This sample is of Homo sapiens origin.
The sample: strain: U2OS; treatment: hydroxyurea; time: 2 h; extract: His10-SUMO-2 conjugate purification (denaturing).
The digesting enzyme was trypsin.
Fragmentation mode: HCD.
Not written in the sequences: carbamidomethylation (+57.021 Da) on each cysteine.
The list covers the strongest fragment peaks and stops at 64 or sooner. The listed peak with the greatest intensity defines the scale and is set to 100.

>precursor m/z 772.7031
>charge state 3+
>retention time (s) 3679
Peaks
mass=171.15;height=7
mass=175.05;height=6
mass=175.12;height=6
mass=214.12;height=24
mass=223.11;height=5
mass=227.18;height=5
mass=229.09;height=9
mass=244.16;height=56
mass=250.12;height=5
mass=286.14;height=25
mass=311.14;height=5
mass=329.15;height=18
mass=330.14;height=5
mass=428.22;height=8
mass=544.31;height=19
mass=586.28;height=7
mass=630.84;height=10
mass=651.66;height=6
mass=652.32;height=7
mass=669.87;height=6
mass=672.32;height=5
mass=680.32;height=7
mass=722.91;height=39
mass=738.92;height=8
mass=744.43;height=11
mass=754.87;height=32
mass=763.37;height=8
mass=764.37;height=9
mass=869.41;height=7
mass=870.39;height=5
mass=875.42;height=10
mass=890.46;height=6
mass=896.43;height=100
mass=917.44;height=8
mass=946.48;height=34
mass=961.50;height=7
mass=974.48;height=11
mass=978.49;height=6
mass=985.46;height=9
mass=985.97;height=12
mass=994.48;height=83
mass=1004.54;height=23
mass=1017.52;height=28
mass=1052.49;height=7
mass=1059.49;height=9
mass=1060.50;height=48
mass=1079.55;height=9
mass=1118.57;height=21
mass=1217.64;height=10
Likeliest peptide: (carb)-VADPGPASTGSNTTASDSLGGSVPK
How sure: high
Formula: C94H154N28O40; Precursor error: -0.1 ppm; Protein: Ras-responsive element-binding protein 1 (RREB1, Q92766); Protein positions: 1086-1110; Precursor neutral mass: 2315.087 Da; Order taken from the database: V1-A2, P4-G5, P6-T13, S16-D17, S18-L19, G20-V23, P24-K25
Peak annotations:
| m/z | ion |
|---|---|
| 994.48 | y22 2+ |
| 244.16 | y2 |
| 946.48 | y10 |
| 1017.52 | y11 |
| 214.12 | b2 |
| 1118.57 | y12 |
| 544.31 | y6 |
| 329.15 | b3 |
| 985.97 | y22-NH3 2+ |
| 744.43 | y8 |
| 917.44 | y20 2+ |
| 311.14 | b3-H2O |